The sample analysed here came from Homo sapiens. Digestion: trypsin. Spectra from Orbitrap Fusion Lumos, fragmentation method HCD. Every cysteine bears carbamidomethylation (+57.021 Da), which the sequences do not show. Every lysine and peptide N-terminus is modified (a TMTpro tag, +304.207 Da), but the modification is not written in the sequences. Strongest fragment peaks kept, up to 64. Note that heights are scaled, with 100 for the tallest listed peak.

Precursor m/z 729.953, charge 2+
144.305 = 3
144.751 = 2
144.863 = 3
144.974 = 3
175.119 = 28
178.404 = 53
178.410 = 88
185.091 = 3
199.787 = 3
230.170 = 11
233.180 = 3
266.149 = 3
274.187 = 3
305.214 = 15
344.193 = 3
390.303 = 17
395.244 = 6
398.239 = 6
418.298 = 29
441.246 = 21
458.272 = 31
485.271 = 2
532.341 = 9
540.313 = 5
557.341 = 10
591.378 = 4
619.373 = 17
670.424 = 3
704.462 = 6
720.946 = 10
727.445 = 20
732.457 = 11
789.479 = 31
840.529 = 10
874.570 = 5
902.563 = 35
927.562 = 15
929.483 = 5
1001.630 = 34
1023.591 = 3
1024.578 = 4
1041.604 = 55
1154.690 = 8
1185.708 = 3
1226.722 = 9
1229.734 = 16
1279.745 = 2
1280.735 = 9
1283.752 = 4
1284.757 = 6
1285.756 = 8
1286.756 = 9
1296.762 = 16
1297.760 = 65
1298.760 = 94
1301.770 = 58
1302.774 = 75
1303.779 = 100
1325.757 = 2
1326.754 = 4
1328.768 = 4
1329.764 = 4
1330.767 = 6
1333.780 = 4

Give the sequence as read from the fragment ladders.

From precursor m/z 729.953 and charge 2+, the neutral mass comes to 1457.891 Da.

Starting from water plus a proton (19.018), the y series reads from the C-terminus:
y1 175.119: +156.101 = R
y2 274.187: +99.068 = V
y4 458.272: +184.085 = possibly P + S (order not shown)
y5 557.341: +99.069 = V
y6 670.424: +113.083 = L/I
y7 727.445: +57.021 = G
y8 840.529: +113.084 = L/I
y9 927.562: +87.033 = S
y10 1041.604: +114.042 = N
How far from the last y ion to MH+? 417.29 = L/I with the terminal +304.21

b ladder, starting at 1.007 for a proton, read from the N-terminus:
b1 418.298: +417.291 = L/I with the terminal +304.21
b2 532.341: +114.043 = N
b3 619.373: +87.032 = S
b4 732.457: +113.084 = L/I
b5 789.479: +57.022 = G
b6 902.563: +113.084 = L/I
b7 1001.630: +99.067 = V
b9 1185.708: +184.078 = possibly P + S (order not shown)
From the last b ion up to MH+ less water: 255.18 = possibly R + V (order not shown)

Combined: LNSLGLV<gap 184.078>VR. These steps give only the mass of each gap. Each L may be isoleucine.

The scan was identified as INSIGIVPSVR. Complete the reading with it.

184.078 = PS (calculated 184.085)
Total: 1457.889 Da calculated, 1457.891 Da from the precursor.

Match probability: 0.99
Ion assignments: y1 (175.119); y2 (274.187); y4 (458.272); y5 (557.341); y6 (670.424); y7 (727.445); y8 (840.529); y9 (927.562); y10 (1041.604); b1 (418.298); b2 (532.341); b3 (619.373); b4 (732.457); b5 (789.479); b6 (902.563); b7 (1001.630); b9 (1185.708); y3-NH3 (344.193); y4-NH3 (441.246); y5-NH3 (540.313); y10-H2O (1023.591); y10-NH3 (1024.578); a1 (390.303); a3 (591.378); a4 (704.462); a6 (874.570); p-H2O^2 (720.946); cleaved tag (305.214)